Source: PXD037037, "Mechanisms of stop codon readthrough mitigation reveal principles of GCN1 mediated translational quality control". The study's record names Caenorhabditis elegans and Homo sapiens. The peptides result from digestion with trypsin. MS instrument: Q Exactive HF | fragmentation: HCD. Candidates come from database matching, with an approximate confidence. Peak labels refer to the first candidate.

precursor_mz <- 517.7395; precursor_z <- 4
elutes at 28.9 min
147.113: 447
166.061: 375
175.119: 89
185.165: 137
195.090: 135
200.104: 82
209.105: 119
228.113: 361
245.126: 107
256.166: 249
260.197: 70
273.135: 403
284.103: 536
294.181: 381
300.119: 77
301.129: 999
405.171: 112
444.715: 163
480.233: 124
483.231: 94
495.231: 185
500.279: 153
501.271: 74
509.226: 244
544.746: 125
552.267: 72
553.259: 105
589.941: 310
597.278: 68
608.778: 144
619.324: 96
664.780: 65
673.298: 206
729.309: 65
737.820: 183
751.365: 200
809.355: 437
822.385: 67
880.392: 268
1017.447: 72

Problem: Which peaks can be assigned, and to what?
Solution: y1 +K (147.113); y2 +F (294.181); y4 +EE (552.267); y6 +AQ (751.365); y7 2+ +H (444.715); y8 2+ +A (480.233); y15 3+ (589.941); b2 +YH (301.129); a2 (273.135); internal AQ (200.104); internal AH (209.105); internal PDRN (483.231)

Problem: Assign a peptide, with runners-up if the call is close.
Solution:
1. YHPDRNPNDAHAQEEFK [99%]

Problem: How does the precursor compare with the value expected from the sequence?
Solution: The calculated m/z equals 517.7371; accordingly, the error equals +4.6 ppm.

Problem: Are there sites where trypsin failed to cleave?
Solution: The enzyme failed to cut after R5, giving a count of 1.